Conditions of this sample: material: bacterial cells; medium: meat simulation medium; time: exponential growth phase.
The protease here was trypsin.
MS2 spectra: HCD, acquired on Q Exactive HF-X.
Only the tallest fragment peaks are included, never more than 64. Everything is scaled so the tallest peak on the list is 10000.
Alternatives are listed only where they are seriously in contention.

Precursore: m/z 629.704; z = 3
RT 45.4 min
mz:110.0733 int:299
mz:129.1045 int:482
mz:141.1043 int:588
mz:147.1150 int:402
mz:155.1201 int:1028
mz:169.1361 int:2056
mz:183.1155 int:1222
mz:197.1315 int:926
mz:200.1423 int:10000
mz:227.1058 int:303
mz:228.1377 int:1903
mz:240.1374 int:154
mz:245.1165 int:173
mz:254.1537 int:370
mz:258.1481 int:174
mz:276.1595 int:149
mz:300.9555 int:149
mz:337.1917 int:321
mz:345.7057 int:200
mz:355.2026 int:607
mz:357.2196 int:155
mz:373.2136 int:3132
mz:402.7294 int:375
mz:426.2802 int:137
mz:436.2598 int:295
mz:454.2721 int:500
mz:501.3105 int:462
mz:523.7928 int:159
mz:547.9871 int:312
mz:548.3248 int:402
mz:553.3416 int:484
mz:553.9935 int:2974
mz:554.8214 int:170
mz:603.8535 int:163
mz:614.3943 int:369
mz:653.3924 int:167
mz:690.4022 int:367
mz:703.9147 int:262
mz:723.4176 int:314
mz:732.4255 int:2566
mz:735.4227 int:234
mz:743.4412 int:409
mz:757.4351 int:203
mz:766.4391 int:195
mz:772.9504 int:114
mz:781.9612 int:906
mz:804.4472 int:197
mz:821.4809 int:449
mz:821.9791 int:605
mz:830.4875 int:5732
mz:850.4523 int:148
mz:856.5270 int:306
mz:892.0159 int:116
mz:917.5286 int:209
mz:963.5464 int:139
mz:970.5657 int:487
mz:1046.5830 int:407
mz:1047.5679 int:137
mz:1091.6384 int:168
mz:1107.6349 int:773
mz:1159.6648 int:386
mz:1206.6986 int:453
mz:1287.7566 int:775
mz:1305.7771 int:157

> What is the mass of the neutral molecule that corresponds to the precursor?
Multiplying (m/z − 1.00728) by 3 gives a neutral mass of 1886.090 Da.

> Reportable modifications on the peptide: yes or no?
No modifications to list.

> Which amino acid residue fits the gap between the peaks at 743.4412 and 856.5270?
The separation is 113.0858, consistent with leucine or isoleucine (L/I) at residue mass 113.0841.

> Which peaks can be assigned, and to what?
y(1) 147.1150, y(2) 276.1595, y(3) 373.2136, y(4) 501.3105, y(5) 614.3943, y(6) 743.4412, y(7) 856.5270, y(8) 970.5657, y(9) 1107.6349, y(10) 1206.6986, y(10) 2+ 603.8535, y(11) 1305.7771, y(11) 2+ 653.3924, y(12) 2+ 703.9147, y(13) 2+ 732.4255, y(14) 2+ 781.9612, y(15) 2+ 830.4875, y(15) 3+ 553.9935, b(2) 228.1377, b(9) 917.5286, y(1)-H2O 129.1045, y(2)-H2O 258.1481, y(3)-H2O 355.2026, y(11)-H2O 1287.7566, y(13)-H2O 2+ 723.4176, y(14)-H2O 2+ 772.9504, y(15)-H2O 2+ 821.4809, y(15)-NH3 2+ 821.9791, a(2) 200.1423, int(PV-CO) 169.1361, int(PV) 197.1315, int(PE) 227.1058, int(PVG) 254.1537, int(VGTV) 357.2196, int(PVGTV) 454.2721, int(PVGTVV) 553.3416, imm. H 110.0733

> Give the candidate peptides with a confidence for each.
NIPVGTVVHNIELKPEK
Estimated probability: 99%
Other candidates: none